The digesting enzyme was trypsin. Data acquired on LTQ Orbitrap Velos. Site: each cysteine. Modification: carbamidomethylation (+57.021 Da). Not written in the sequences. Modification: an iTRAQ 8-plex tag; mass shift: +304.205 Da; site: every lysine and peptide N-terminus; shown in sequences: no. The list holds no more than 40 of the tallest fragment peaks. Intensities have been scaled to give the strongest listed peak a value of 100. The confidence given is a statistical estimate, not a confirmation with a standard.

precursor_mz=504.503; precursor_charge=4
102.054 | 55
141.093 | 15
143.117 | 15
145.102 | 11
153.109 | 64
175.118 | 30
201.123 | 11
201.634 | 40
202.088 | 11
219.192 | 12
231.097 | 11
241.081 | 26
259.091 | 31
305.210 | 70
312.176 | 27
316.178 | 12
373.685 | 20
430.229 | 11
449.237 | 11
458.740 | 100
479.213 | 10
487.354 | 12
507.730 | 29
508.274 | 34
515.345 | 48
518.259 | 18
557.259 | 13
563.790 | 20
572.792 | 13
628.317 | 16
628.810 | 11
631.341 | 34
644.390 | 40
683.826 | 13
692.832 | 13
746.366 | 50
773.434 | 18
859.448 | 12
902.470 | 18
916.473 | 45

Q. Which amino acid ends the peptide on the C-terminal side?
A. Arginine, written R.

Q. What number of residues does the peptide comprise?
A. Residue count: 14.

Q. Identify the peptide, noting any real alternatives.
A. PLEEEVGLDIS(+79.97)HHR
Match confidence: 99%
Also possible: nothing close

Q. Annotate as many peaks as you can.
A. 102.05 [imm. E], 175.12 [y1], 231.10 [int. EE-CO], 241.08 [int. EE-H2O], 259.09 [int. EE], 305.21 [whole tag], 312.18 [y2], 316.18 [y5-H3PO4^2], 373.69 [y6-H3PO4^2], 430.23 [y7-H3PO4^2], 449.24 [y3], 458.74 [y8-H3PO4^2], 479.21 [y7^2], 487.35 [a2], 507.73 [y8^2], 508.27 [y9-H3PO4^2], 515.35 [b2], 518.26 [y4-H3PO4], 557.26 [y9^2], 572.79 [y10-H3PO4^2], 631.34 [y5-H3PO4], 644.39 [b3], 746.37 [y6-H3PO4], 773.43 [b4], 859.45 [y7-H3PO4], 902.47 [b5], 916.47 [y8-H3PO4]

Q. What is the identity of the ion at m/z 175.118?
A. That peak, m/z 175.118, is y1: the last residue (R), charge 1+.

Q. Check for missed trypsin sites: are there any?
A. The peptide contains none.